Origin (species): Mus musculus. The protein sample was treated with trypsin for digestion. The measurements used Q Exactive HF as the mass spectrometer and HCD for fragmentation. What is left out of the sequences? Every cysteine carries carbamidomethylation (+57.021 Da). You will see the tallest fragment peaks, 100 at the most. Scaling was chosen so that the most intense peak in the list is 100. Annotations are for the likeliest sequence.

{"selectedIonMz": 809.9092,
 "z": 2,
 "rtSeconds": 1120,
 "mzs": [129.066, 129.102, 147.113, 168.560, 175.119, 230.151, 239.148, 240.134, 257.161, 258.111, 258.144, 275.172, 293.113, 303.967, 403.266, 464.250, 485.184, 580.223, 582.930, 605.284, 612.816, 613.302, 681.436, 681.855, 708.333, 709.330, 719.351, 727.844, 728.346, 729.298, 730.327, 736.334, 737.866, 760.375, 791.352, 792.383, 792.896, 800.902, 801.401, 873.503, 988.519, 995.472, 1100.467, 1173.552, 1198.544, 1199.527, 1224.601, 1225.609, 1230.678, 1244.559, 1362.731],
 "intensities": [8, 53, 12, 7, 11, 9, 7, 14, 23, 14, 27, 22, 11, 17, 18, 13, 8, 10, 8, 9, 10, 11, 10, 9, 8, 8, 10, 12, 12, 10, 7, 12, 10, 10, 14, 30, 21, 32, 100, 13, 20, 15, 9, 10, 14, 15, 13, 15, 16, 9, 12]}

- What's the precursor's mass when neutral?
  Result 1617.804 Da; calc: (m/z − 1.00728) × 2.

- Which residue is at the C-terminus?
  Lysine, i.e. K.

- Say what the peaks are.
  147.113	y1
275.172	y2
403.266	y3
873.503	y7
988.519	y8
1230.678	y10
258.111	b2
129.102	y1-H2O
257.161	y2-H2O
258.144	y2-NH3
485.184	b4-H2O
1100.467	b9-NH3
1198.544	b10-H2O
1199.527	b10-NH3
727.844	b12-H2O++
728.346	b12-NH3++
800.902	prec-H2O++
801.401	prec-NH3++

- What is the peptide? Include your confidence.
  QEMNKDLEEVKQK
Estimated probability: 99%